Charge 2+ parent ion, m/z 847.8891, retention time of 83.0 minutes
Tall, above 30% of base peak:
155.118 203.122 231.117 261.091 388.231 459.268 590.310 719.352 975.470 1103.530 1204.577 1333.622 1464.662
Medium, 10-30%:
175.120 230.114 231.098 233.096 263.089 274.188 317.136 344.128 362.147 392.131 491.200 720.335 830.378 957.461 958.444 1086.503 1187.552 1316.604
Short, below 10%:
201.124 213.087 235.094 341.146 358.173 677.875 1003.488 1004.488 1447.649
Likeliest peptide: VMMETQQQEMANVR (prob. 0.99)
PTMs: none | Error: +3.0 ppm | Share of listed intensity explained: 87% | Backbone bonds with an ion: 11 of 13 | From protein: Synaptonemal complex protein 3 (Sycp3, P70281) | Residues: 233-246 | Protein's organism: Mus musculus | Observed mass: 1693.764 Da | Residues the ladder does not order: V1-M2
Peak labels: 175.120 y1, 203.122 a2, 213.087 internal-ET-H2O, 230.114 internal-TQ, 231.098 internal-ET, 231.117 b2, 233.096 internal-ME-CO, 235.094 internal-MM-CO, 261.091 internal-ME, 263.089 internal-MM, 274.188 y2, 358.173 internal-TQQ, 388.231 y3, 392.131 internal-MME, 459.268 y4, 491.200 b4, 590.310 y5, 719.352 y6, 830.378 y7-NH3, 957.461 y8-H2O, 958.444 y8-NH3, 975.470 y8, 1086.503 y9-NH3, 1103.530 y9, 1187.552 y10-NH3, 1204.577 y10, 1316.604 y11-NH3, 1333.622 y11, 1464.662 y12

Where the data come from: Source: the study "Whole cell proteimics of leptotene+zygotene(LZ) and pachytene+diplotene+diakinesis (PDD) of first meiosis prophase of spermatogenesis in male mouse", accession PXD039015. In terms of species, the sample is from Mus musculus. The proteins were cleaved with trypsin. Instrument: Q Exactive Plus, HCD.